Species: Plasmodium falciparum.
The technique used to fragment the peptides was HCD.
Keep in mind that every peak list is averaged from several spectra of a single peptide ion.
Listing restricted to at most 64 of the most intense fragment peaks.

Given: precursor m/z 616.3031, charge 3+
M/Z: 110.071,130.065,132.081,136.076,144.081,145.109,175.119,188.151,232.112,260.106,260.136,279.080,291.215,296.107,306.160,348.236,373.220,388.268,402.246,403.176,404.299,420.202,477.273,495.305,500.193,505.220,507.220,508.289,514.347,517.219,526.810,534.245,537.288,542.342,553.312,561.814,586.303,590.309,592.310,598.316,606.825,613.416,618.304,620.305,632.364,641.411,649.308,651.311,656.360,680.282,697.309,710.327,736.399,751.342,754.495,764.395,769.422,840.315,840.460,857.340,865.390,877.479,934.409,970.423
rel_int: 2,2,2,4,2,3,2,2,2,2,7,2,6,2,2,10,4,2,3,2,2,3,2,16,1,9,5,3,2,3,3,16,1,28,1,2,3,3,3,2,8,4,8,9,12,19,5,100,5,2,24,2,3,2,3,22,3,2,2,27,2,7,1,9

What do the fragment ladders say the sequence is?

At charge 3+, a precursor m/z of 616.3031 gives a neutral mass of 1845.887 Da.

From a start of water plus a proton (19.018), the y ions read from the C-terminal end:
y1 175.119: +156.101 = R
y2 306.160: +131.041 = M
y3 420.202: +114.042 = N
y4 534.245: +114.043 = N
y5 697.309: +163.064 = Y
y(n) 857.340: +160.031 = a gap that fits C + G (order open)
y(n) 970.423: +113.083 = L/I
From the last y ion up to MH+: 876.47 = an unassigned stretch

b ladder (N-terminus first), start = proton (1.007):
b1 260.136: +259.129 = D with the terminal +144.10
b2 373.220: +113.084 = L/I
b4 651.311: +278.091 = a gap that fits D + Y, or F + M, or M + M(+15.99) (order open)
b5 764.395: +113.084 = L/I
b6 877.479: +113.084 = L/I

Partial sequence: [iTRAQ4plex]-DL(278.091 Da)LLL(160.031 Da)YNNMR. I and L are not distinguished.

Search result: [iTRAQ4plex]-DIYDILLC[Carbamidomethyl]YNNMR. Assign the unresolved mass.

278.091 = YD (calculated 278.090)
160.031 = C[Carbamidomethyl] (calculated 160.031)
Its calculated mass is 1845.888 Da, and the precursor gives 1845.887.

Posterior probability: 99%
Peak identities: 175.119 (y1) | 306.160 (y2) | 420.202 (y3) | 534.245 (y4) | 697.309 (y5) | 857.340 (y6) | 970.423 (y7) | 260.136 (b1) | 373.220 (b2) | 651.311 (b4) | 764.395 (b5) | 877.479 (b6) | 403.176 (y3-NH3) | 517.219 (y4-NH3) | 680.282 (y5-NH3) | 840.315 (y6-NH3) | 508.289 (a3) | 736.399 (a5) | 136.076 (imm Y) | 145.109 (whole tag)